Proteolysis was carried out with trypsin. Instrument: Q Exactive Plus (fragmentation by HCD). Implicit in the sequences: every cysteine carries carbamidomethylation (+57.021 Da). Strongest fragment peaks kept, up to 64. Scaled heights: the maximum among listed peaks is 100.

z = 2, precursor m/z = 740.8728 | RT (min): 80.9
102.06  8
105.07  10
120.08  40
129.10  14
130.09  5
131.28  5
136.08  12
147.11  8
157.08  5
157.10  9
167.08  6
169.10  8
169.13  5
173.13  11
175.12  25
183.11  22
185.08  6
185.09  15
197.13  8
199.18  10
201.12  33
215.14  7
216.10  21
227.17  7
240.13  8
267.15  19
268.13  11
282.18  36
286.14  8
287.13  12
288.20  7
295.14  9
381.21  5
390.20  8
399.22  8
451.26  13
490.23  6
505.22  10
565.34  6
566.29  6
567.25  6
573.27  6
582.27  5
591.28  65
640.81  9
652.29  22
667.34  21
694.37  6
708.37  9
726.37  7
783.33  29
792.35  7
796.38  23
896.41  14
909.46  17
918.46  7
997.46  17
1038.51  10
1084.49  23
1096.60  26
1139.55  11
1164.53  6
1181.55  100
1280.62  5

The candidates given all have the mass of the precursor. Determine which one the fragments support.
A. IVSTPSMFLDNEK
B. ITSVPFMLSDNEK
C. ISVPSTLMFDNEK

(C)

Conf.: high
What each peak is: [(147.11, "y1"), (390.20, "y3"), (505.22, "y4"), (652.29, "y5"), (783.33, "y6"), (896.41, "y7"), (997.46, "y8"), (1084.49, "y9"), (1181.55, "y10"), (591.28, "y10 2+"), (1280.62, "y11"), (640.81, "y11 2+"), (201.12, "b2"), (129.10, "y1-H2O"), (130.09, "y1-NH3"), (490.23, "y8-H2O 2+"), (1164.53, "y10-NH3"), (582.27, "y10-H2O 2+"), (183.11, "b2-H2O"), (282.18, "b3-H2O"), (173.13, "a2"), (157.10, "internal PS-CO"), (167.08, "internal PS-H2O"), (169.13, "internal VP-CO"), (185.09, "internal PS"), (197.13, "internal VP"), (215.14, "internal TL"), (268.13, "internal PST-H2O"), (286.14, "internal PST"), (399.22, "internal PSTL"), (102.06, "imm E"), (120.08, "imm F")]